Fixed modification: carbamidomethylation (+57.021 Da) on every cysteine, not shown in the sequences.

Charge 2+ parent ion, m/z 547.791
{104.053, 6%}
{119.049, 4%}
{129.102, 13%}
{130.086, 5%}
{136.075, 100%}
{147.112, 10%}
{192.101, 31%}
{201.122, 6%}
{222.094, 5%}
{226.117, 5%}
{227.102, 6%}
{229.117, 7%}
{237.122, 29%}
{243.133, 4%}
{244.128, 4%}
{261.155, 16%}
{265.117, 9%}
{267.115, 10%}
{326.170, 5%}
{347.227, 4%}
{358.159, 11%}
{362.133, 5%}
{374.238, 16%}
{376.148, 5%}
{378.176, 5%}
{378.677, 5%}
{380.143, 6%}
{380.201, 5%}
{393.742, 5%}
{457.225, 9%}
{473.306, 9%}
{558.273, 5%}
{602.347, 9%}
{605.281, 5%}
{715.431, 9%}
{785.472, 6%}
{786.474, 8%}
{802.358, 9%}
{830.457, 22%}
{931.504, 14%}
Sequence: YTDLEVLNK, 0.99
Monoisotopic mass: 1093.5655 Da | Bonds covered: 8 of 8 | Protein match: Heat shock protein HSP 90-alpha-like (LOC116301725, A0A6P8IJR4) | Location: 278-286 | Residues the ladder does not order: none
Ion assignments:
m/z 129.102: y1-H2O
m/z 130.086: y1-NH3
m/z 136.075: imm Y
m/z 147.112: y1
m/z 201.122: int DL-CO
m/z 229.117: int DL
m/z 237.122: a2
m/z 243.133: int LE
m/z 244.128: y2-NH3
m/z 261.155: y2
m/z 265.117: b2
m/z 358.159: int DLE
m/z 362.133: b3-H2O
m/z 374.238: y3
m/z 380.143: b3
m/z 457.225: int DLEV
m/z 473.306: y4
m/z 602.347: y5
m/z 715.431: y6
m/z 830.457: y7
m/z 931.504: y8

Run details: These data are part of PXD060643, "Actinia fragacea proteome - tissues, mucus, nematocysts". Sample: Actinia fragacea. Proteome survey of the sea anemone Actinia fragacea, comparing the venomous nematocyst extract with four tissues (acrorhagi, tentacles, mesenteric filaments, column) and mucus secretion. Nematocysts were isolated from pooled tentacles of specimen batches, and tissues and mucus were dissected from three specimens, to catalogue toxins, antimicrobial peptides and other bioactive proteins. The protease here was trypsin. Data acquired on Q Exactive HF.